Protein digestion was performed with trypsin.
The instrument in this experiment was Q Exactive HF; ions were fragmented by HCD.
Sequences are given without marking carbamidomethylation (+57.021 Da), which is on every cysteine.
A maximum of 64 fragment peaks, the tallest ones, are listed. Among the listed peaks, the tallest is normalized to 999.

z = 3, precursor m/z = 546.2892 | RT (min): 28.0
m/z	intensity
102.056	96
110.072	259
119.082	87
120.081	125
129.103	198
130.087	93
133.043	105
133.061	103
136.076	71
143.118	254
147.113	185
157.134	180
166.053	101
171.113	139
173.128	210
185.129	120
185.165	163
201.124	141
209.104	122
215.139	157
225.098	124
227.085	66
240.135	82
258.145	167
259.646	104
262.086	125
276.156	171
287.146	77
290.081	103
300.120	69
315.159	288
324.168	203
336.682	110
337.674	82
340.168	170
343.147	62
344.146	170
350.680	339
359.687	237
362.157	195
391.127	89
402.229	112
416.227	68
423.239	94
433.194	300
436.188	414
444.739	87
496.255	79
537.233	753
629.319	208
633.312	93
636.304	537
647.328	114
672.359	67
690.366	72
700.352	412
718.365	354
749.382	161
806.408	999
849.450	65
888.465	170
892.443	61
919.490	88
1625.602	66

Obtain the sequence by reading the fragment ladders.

With m/z 546.2892 and charge 3+, the precursor has a neutral mass of 1635.846 Da.

The y ladder begins at 19.018 (water plus a proton) and is read from the C-terminus:
y1 147.113: +128.095 = K
y2 276.156: +129.043 = E
y3 436.188: +160.032 = C(+57.02)
y4 537.233: +101.045 = T
y5 636.304: +99.071 = V
y6 749.382: +113.078 = L/I
y7 806.408: +57.026 = G
y8 919.490: +113.082 = L/I
What remains between the final y ion and the whole peptide (MH+)? 717.36 = a stretch of undetermined residues

Starting from a proton (1.007), the b series reads from the N-terminus:
b2 225.098: +224.091 = a gap that fits H + S (order open)
b3 362.157: +137.059 = H
b4 433.194: +71.037 = A
b6 647.328: +214.134 = a gap that fits L/I + T (order open)
b7 718.365: +71.037 = A
b9 888.465: +170.100 = a gap that fits A + V, or G + L/I (order open)

Combined: [224.091]HA[214.134]ALGLVTCEK. These steps give only the mass of each gap. L stands for leucine or isoleucine, which have the same mass.

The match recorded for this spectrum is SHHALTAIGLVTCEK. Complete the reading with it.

Gap 224.091 -> SH (224.091)
Gap 214.134 -> LT (214.132)
The whole peptide comes to 1635.840 Da, against 1635.846 measured.

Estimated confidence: secure, 99%
Labelled peaks:
102.056: imm. E
110.072: imm. H
129.103: y1-H2O
130.087: y1-NH3
133.043: imm. C(cam)
143.118: int IG-CO
147.113: y1
157.134: int AL-CO
171.113: int IG
173.128: int VT-CO
185.129: int AL
201.124: int VT
209.104: int HA
215.139: int LT
225.098: b2
258.145: y2-H2O
262.086: int TC
276.156: y2
290.081: int CE
315.159: b6-H2O++
324.168: b6++
344.146: b3-H2O
350.680: b7-H2O++
359.687: b7++
362.157: b3
391.127: int TCE
416.227: b8++
423.239: int HALT
433.194: b4
436.188: y3
444.739: b9++
537.233: y4
629.319: b6-H2O
636.304: y5
647.328: b6
672.359: b13-H2O++
690.366: a7
700.352: b7-H2O
718.365: b7
749.382: y6
806.408: y7
888.465: b9
919.490: y8